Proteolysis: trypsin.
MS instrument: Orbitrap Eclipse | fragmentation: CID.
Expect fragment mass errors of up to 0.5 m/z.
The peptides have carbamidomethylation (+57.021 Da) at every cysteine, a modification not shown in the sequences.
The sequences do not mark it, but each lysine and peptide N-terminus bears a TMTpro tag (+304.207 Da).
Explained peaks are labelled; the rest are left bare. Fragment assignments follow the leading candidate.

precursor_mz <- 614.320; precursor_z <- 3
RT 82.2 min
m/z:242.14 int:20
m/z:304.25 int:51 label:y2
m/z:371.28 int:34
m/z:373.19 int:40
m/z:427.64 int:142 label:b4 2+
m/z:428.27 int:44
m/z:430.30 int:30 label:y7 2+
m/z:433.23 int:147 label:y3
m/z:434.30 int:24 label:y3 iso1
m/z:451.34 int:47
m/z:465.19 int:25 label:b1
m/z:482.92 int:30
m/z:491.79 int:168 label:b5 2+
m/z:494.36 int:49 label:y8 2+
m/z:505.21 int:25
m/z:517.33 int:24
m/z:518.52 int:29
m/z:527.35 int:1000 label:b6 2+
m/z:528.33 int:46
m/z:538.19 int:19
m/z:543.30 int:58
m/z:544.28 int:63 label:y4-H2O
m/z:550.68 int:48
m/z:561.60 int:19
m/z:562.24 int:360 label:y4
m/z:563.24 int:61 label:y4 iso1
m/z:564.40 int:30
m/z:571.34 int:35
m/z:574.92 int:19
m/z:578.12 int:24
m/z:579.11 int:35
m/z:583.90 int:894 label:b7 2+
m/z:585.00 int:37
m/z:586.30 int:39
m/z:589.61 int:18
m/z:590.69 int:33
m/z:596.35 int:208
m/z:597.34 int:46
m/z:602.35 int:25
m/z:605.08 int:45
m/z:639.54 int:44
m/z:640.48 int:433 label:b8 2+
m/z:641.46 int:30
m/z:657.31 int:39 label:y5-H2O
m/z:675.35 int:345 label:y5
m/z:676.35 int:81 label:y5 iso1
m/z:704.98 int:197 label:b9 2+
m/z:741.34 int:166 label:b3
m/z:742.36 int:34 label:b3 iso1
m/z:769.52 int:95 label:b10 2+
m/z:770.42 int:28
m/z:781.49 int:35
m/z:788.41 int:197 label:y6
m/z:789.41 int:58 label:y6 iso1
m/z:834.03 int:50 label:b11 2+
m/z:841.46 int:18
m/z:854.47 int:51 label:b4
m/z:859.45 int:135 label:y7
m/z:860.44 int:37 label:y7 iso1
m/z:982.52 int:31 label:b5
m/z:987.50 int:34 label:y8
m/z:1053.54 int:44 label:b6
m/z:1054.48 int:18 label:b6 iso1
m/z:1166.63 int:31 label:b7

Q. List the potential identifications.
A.
#1 CFELQALLEEER (prob. 0.99)

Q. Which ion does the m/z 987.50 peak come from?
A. mz=987.50; ion=y8; description=the last 8 residues (QALLEEER), charge 1+

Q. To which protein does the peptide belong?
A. Sarcolemmal membrane-associated protein (SLMAP, Q14BN4), residues 520 to 531.

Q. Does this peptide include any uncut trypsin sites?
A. No missed cleavages.

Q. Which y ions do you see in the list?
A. y2, y3, y4, y5, y6, y7 and y8.